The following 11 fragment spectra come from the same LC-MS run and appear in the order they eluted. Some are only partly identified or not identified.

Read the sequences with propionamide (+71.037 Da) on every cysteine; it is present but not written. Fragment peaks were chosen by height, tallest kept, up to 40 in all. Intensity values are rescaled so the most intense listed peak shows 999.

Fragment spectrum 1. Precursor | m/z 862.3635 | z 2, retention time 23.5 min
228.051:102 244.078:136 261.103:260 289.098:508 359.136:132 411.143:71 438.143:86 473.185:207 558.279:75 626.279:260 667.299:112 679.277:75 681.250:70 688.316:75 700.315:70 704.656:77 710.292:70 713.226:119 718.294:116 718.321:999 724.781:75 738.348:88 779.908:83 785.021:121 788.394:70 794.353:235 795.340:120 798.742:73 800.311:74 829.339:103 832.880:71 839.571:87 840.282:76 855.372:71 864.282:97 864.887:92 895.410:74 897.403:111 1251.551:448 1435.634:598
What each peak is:
mz,ion
794.353,y8
895.410,y9 +T
1251.551,y12 +PMQ
626.279,y12++
1435.634,y14 +PS
718.321,y14++
289.098,b2 +NC
473.185,b4 +PS
829.339,b7 +PMQ
261.103,a2
359.136,internal-CPS
Rank 1: NCPSPMQTGATTDDSK
Estimated confidence: 0.90
Alternatives: n/a

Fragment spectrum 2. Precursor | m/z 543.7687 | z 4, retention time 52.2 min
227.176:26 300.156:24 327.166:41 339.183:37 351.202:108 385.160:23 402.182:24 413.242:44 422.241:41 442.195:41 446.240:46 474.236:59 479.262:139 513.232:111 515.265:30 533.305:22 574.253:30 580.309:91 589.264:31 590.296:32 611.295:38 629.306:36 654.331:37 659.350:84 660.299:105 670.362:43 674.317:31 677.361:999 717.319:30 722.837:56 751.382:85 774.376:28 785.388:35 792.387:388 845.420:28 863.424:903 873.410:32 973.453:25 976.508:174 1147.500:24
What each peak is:
mz,ion
533.305,y4
670.362,y5 +H
785.388,y6 +D
973.453,y8 +GM
1147.500,y9 +C
574.253,y9++
674.317,y11++ +SL
722.837,y12++ +P
402.182,b3 +QCV
515.265,b4 +I
629.306,b5 +N
611.295,b5-H2O
Rank 1: QCVINVPSLCGMDHTEKR
Estimated confidence: 0.90
Alternatives: n/a

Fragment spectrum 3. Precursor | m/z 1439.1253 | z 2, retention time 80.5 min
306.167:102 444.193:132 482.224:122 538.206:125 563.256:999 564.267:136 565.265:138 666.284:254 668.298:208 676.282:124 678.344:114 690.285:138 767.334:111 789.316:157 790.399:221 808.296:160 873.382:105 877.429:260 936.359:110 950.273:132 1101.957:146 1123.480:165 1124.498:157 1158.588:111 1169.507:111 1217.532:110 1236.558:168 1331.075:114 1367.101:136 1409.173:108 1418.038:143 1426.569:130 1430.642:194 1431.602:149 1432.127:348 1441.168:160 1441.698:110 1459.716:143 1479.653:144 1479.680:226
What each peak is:
mz,ion
563.256,y4
790.399,y6 +NI
877.429,y7 +S
1123.480,y9 +DM
1236.558,y10 +I
1479.653,y12 +NE
789.316,b7
936.359,b8 +M(ox)
1430.642,p-NH3++
Rank 1: EAQNTCAM(ox)LTTFNEIDMSNIQEMR
Estimated confidence: 0.90
Alternatives: n/a

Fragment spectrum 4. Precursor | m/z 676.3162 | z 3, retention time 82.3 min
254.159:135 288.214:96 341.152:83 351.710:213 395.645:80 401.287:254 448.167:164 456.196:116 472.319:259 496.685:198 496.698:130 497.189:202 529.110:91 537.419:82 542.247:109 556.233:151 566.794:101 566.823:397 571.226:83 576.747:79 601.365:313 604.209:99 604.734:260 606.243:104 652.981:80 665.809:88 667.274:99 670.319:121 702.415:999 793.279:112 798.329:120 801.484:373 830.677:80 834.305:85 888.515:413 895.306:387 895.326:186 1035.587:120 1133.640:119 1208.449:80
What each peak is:
mz,ion
401.287,y3 +LIR
888.515,y7
670.319,p-H2O+++
Rank 1: QMEVM(ox)EM(ox)EVMEARLIR
Estimated confidence: 0.25
Alternatives: QM(ox)EVM(ox)EMEVMEARLIR - 0.15; QM(ox)EVMEM(ox)EVMEARLIR - 0.05; QMEVM(ox)EMEVM(ox)EARLIR - 0.05

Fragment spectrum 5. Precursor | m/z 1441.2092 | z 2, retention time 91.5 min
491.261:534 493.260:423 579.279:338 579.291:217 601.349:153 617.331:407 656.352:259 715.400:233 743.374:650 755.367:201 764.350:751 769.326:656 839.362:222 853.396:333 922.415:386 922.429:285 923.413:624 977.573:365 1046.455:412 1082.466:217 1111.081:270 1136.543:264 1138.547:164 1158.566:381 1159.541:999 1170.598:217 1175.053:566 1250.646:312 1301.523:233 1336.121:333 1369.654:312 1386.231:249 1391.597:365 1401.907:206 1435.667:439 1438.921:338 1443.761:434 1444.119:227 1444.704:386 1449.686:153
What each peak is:
mz,ion
491.261,y4
764.350,y7 +DAS
922.429,y9 +AS
1136.543,y11 +TL
656.352,b5
743.374,b6 +S
Rank 1: LVWQESSQEAPFMVITLASDASSQTR
Estimated confidence: 0.60
Alternatives: n/a

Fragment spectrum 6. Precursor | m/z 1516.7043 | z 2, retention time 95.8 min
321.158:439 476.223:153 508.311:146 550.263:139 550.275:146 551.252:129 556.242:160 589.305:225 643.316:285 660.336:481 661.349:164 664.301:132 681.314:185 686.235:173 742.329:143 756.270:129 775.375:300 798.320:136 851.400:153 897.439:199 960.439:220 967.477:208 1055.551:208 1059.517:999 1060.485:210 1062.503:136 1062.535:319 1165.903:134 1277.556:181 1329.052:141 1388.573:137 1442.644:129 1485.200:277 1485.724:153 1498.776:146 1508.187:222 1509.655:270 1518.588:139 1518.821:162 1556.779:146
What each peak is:
mz,ion
321.158,y2 +CK
550.263,y4 +TQ
681.314,y5 +M
476.223,b4
589.305,b5 +L
660.336,b6 +A
960.439,b9 +NGE
1059.517,b10 +V
643.316,b6-NH3
1508.187,p-NH3++
Rank 1: M(ox)NTLLANGEVPGLFEGDEYATLMTQCK
Estimated confidence: 0.90
Alternatives: n/a

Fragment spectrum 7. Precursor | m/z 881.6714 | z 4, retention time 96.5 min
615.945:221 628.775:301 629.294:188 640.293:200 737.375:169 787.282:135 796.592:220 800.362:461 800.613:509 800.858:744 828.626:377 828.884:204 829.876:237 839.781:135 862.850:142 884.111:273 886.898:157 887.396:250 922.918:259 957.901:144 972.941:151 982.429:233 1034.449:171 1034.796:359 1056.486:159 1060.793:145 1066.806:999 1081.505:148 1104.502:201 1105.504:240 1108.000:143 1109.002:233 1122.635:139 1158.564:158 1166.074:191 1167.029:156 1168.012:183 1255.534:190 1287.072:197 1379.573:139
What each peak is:
mz,ion
982.429,y8
1081.505,y9 +V
1255.534,y10 +C
1167.029,y19++
1034.449,y27+++
1066.806,y28+++ +P
800.362,y28++++
1104.502,y29+++ +I
828.626,y29++++
800.613,y28++++ isotope
800.858,y28++++ 2nd isotope
828.884,y29++++ isotope
Rank 1: LVIPGGIDTSTHFHQTFMNATCVDDFYHGTK
Estimated confidence: 0.60
Alternatives: n/a

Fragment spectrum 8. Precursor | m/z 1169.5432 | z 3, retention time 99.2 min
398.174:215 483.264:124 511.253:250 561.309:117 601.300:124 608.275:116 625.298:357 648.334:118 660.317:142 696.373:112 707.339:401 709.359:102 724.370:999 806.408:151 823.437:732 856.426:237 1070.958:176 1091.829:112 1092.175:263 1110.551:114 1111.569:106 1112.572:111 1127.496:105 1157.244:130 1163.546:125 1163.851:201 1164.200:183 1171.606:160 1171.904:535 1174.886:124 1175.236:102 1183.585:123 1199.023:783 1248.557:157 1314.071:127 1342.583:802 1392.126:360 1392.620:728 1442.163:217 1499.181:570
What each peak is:
mz,ion
856.426,y8
601.300,y11++ +MTI
1199.023,y22++
1248.557,y23++ +V
1314.071,y24++ +M
1342.583,y25++ +G
1392.126,y26++ +V
398.174,b3 +YAY
511.253,b4 +L
625.298,b5 +N
724.370,b6 +V
823.437,b7 +V
1110.551,b10 +GMV
1183.585,y11-H2O
608.275,b5-NH3
707.339,b6-NH3
806.408,b7-NH3
696.373,a6
1163.546,p-H2O+++
1163.851,p-NH3+++
1392.620,y26++ isotope
Rank 1: YAYLNVVGMVGSIDNDFCGTDMTIGTDSALHR
Estimated confidence: 0.90
Alternatives: n/a

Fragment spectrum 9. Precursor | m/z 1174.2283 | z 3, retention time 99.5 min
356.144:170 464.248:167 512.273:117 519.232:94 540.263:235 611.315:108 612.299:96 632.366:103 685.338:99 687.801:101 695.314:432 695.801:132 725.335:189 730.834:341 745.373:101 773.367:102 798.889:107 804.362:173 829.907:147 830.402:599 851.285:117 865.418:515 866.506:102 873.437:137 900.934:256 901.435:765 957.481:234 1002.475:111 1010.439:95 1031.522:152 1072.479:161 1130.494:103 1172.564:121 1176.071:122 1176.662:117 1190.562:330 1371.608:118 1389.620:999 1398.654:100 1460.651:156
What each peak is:
mz,ion
464.248,y4
725.335,y6 +SC
1072.479,y9 +TVM(ox)
1389.620,y12 +PYG
695.314,y12++
1460.651,y13 +A
730.834,y13++
804.362,y14++ +F
745.373,b7
873.437,b9 +GA
1190.562,b12 +DTT
1371.608,y12-H2O
1172.564,b12-H2O
1398.654,b14-H2O
356.144,internal-PEE
540.263,internal-PEELA
Rank 1: IFVGNVDGADTTPEELAALFAPYGTVM(ox)SCAVM(ox)K
Estimated confidence: 0.90
Alternatives: n/a

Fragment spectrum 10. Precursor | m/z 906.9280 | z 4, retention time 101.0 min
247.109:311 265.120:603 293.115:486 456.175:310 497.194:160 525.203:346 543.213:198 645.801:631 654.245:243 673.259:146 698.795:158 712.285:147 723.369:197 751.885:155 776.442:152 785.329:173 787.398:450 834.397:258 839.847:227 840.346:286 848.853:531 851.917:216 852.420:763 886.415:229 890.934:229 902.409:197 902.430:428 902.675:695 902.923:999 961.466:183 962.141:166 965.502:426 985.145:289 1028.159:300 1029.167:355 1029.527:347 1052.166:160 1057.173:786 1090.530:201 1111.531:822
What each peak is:
mz,ion
645.801,y10++
751.885,y12++ +VL
787.398,y13++ +A
851.917,y14++ +E
961.466,y24+++
985.145,y25+++ +A
1028.159,y26+++ +E
1057.173,y27+++ +S
1111.531,y28+++ +Y
293.115,b2 +EY
456.175,b3 +Y
543.213,b4 +S
848.853,b14++
525.203,b4-H2O
654.245,b5-H2O
839.847,b14-H2O++
840.346,b14-NH3++
265.120,a2
902.430,p-H2O++++
902.675,p-NH3++++
902.923,p-NH3++++ isotope
Rank 1: EYYSEADASHCIQQILEAVLHCHQM(ox)GVVHR
Estimated confidence: 0.90
Alternatives: n/a

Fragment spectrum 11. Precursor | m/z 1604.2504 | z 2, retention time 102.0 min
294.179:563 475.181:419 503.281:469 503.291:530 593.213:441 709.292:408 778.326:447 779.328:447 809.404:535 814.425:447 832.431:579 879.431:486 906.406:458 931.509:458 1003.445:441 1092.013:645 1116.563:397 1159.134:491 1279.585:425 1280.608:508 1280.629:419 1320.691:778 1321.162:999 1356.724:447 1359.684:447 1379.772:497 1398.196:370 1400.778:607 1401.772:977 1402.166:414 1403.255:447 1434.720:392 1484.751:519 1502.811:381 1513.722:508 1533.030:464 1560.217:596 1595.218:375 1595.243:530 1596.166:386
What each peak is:
mz,ion
503.281,y5
832.431,y8 +SEL
931.509,y9 +V
1279.585,y11 +CC
1513.722,y13 +AY
778.326,b7
814.425,y8-H2O
1595.243,p-H2O++
779.328,b7 isotope
Rank 1: SEEM(ox)TLAQLFLQSEAAYCCVSELGELGK
Estimated confidence: 0.60
Alternatives: n/a

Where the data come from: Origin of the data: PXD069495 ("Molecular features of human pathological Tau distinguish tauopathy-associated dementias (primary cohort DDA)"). Organism of origin: Homo sapiens. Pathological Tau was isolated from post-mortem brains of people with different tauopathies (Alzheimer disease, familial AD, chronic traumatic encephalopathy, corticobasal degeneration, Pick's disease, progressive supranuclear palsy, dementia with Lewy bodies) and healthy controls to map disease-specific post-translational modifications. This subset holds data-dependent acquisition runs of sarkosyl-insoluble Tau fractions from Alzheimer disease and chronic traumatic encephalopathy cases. The sample: material: cerebral cortex; clinical group: chronic traumatic encephalopathy; extract: sarkosyl-insoluble fraction. The proteins had been digested by trypsin. Spectra were acquired on timsTOF Pro.